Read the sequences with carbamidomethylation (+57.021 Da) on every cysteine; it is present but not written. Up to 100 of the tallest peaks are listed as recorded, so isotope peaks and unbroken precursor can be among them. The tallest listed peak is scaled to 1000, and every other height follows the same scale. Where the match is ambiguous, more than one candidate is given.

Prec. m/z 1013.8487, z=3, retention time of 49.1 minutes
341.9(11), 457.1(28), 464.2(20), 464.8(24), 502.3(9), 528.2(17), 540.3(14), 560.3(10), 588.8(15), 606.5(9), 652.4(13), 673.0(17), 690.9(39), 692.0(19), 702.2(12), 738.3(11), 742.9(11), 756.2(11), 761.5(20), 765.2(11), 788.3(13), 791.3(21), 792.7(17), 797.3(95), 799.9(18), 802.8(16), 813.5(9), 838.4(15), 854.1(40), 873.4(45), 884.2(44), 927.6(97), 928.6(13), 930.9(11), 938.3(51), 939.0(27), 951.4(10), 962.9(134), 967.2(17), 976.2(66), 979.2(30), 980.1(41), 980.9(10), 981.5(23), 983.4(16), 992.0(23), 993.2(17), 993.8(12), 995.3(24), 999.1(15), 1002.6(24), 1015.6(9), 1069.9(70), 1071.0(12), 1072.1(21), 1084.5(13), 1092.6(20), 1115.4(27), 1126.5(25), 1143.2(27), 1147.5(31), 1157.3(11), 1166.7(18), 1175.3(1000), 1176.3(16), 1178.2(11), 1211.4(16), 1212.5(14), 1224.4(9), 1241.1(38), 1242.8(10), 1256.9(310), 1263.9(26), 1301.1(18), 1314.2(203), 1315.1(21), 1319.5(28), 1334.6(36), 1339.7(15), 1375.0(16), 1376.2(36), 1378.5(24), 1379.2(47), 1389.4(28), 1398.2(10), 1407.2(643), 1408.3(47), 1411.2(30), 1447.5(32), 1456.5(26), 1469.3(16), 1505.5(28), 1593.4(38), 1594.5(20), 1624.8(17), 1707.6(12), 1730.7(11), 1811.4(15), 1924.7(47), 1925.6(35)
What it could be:
1) LIGEDYPIDVAFLPIGDNYTM[+15.9949]GPKDAAK, very high
Modifications: oxidation on M21; Monoisotopic mass: 3038.4947 Da; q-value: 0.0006; Protein's organism: Trichococcus patagoniensis
Fragment annotation:
690.9,b6
692.0,b6 iso1
797.3,y15 2+
927.6,y17 2+
938.3,y26 3+
962.9,y18 2+ or b18-H2O 2+
976.2,y27 3+
1069.9,y20 2+
1115.4,b10
1126.5,y21 2+
1175.3,y22 2+
1256.9,y23 2+
1314.2,y24 2+
1376.2,b25 2+
1378.5,y25 2+
1407.2,y26 2+
1593.4,y15
1594.5,y15 iso1
1924.7,y18
1925.6,y18 iso1

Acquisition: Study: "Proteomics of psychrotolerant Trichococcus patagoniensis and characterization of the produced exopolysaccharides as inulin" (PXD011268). Taxon: Trichococcus patagoniensis. Experimental condition: strain: DSM 18806T; material: cells; treatment: growth at 0 °C; extract: French press lysate, in-gel tryptic digest; fraction: gel slice d. Protease: trypsin. Spectra were acquired by CID fragmentation; the instrument was LTQ Orbitrap. Expect fragment mass errors of up to 0.5 m/z.